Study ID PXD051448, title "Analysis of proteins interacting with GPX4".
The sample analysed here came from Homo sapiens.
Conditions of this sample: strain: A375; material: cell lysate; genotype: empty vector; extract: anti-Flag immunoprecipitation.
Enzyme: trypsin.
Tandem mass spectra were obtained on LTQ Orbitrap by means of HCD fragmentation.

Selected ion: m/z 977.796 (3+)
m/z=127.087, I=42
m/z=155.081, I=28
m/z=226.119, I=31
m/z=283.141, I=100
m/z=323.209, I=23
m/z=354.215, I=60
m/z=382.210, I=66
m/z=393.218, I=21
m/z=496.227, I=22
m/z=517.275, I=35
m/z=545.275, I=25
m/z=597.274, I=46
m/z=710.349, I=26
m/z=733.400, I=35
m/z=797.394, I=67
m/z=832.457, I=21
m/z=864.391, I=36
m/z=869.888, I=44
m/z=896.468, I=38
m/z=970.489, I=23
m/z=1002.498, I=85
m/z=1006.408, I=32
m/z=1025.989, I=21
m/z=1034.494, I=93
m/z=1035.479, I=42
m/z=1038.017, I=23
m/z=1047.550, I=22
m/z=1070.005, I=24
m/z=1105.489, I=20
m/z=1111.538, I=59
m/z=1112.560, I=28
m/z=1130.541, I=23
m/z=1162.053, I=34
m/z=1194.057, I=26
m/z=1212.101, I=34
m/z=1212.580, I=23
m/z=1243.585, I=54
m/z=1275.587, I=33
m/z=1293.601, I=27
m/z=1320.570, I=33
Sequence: no peptide assigned
Measured neutral mass: 2930.366 Da